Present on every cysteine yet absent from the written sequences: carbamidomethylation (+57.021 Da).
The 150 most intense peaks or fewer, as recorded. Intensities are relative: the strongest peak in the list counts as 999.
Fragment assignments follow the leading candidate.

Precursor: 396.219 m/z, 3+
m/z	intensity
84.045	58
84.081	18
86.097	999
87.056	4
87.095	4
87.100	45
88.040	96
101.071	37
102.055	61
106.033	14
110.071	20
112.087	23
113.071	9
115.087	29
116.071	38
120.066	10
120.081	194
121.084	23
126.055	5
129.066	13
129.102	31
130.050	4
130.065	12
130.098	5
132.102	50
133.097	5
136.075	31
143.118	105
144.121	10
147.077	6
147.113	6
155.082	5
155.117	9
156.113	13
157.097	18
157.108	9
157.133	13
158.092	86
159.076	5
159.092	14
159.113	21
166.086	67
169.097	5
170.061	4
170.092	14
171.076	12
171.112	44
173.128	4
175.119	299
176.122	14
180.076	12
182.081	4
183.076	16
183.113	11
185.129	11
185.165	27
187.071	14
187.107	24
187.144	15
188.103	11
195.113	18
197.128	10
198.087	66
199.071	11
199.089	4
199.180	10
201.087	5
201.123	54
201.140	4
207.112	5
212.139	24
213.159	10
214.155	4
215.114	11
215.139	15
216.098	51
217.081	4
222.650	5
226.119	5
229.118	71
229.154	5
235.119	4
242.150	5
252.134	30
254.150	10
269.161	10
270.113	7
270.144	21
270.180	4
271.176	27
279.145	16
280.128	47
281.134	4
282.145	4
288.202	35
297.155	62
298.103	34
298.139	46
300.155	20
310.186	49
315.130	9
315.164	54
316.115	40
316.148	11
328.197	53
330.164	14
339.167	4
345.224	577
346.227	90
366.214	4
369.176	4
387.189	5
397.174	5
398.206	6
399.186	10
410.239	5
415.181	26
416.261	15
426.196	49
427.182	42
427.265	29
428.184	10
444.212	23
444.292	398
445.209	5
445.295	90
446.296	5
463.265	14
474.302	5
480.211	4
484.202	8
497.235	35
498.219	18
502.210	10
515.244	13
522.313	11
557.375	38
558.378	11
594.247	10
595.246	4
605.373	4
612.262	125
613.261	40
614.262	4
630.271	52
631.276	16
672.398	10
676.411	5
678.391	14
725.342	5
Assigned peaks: 84.05 is imm. E-18, 86.10 is imm. L/I, 87.10 is imm. L/I M+1, 88.04 is imm. D, 101.07 is a1, 102.06 is imm. E, 112.09 is imm. R-17, 129.10 is int VG-28, 143.12 is int GL-28, 144.12 is int GL-28 M+1, 157.10 is int VG, 157.11 is y1-18, 158.09 is y1-17, 159.08 is int AD-28, 159.11 is int SV-28, 169.10 is int SV-18, 171.11 is int GL, 175.12 is y1, 176.12 is y1 M+1, 183.08 is int EA-18, 185.17 is int IV-28, 187.07 is int AD, 187.11 is int SV, 188.10 is a2, 198.09 is b2-18, 199.07 is b2-17, 199.09 is b2-18 M+1, 201.09 is int EA, 201.12 is int VE-28, 213.16 is int IV, 216.10 is b2, 222.65 is y4(2+), 229.12 is int VE, 270.18 is int IVG, 271.18 is y2-17, 282.15 is int VEA-18, 288.20 is y2, 297.16 is b3-18, 298.10 is int EAD-18, 298.14 is b3-17, 300.16 is int VEA, 315.16 is b3, 316.12 is int EAD, 316.15 is int SVE, 328.20 is y3-17, 345.22 is y3, 346.23 is y3 M+1, 387.19 is int SVEA, 415.18 is int VEAD, 426.20 is b4-18, 427.18 is b4-17, 427.27 is y4-17, 428.18 is b4-17 M+1, 444.21 is b4, 444.29 is y4, 445.30 is y4 M+1, 446.30 is y4 M+2, 497.24 is b5-18, 498.22 is b5-17, 515.24 is b5, 557.38 is y5, 558.38 is y5 M+1, 612.26 is b6-18, 613.26 is b6-18 M+1, 614.26 is b6-18 M+2, 630.27 is b6, 631.28 is b6 M+1, 672.40 is y6, 725.34 is b7-18
Suggested sequence: QSVEADIVGLR
ID confidence: secure
Share of listed intensity explained: 79% | Measured neutral mass: 1185.635 Da | Order not fixed by the main ion series: Q1-S2

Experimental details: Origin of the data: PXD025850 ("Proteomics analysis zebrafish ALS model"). This sample is of Danio rerio origin. Larvae lysed, TCA/acetone precipitation, urea, DTT reduction, iodoacetamide alkylation, trypsin digestion, C18 ZipTip cleanup; Easy-nLC II nanoLC on C18 column coupled to Q Exactive, data-dependent top17, 140 min gradient. Experimental condition: material: whole larvae; time: 6 days post fertilization. The peptides come from proteins digested with trypsin. Data were collected on Q Exactive.